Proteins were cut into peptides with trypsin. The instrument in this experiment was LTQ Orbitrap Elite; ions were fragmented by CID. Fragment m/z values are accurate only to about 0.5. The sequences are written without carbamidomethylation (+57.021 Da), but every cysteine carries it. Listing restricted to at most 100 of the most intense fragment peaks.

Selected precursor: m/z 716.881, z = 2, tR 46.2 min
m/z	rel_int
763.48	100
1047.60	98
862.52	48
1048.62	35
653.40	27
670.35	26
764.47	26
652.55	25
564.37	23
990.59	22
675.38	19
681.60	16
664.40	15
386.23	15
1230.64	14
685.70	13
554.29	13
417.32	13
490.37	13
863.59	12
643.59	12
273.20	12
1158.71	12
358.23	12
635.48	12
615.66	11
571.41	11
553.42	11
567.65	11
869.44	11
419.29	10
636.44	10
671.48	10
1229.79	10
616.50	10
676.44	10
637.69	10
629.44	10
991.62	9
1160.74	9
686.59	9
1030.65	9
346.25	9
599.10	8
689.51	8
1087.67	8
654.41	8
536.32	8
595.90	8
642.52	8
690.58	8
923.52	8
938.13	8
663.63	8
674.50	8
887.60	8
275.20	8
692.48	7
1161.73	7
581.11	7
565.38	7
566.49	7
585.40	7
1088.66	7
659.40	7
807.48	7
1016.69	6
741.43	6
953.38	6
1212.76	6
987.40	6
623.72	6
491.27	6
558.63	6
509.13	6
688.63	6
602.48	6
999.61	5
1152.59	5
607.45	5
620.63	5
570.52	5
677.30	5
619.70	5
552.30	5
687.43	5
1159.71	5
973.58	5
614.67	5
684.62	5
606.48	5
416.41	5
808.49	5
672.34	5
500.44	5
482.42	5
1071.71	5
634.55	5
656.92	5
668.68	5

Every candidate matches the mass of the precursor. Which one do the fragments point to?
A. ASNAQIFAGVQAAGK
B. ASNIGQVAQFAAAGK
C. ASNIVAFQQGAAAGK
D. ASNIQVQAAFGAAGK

B, ASNIGQVAQFAAAGK. Matched b and y ions by option: 11 for A, 23 for B, 15 for C and 15 for D.

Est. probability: 0.99
Annotated peaks: 273.20 = b3, 275.20 = y3, 346.25 = y4, 358.23 = a4, 386.23 = b4, 417.32 = y5, 553.42 = b6-H2O, 554.29 = b6-NH3, 564.37 = y6, 565.38 = y6+i, 571.41 = b6, 653.40 = b7-NH3, 654.41 = b7-NH3+i, 670.35 = b7, 671.48 = b7+i, 675.38 = y7-NH3, 676.44 = y7-NH3+i, 681.60 = y14(2+), 692.48 = y7, 741.43 = b8, 763.48 = y8, 764.47 = y8+i, 862.52 = y9, 863.59 = y9+i, 869.44 = b9, 973.58 = y10-NH3, 990.59 = y10, 991.62 = y10+i, 999.61 = b10-NH3, 1016.69 = b10, 1047.60 = y11, 1048.62 = y11+i, 1087.67 = b11, 1088.66 = b11+i, 1158.71 = b12, 1159.71 = b12+i, 1160.74 = y12, 1161.73 = y12+i, 1229.79 = b13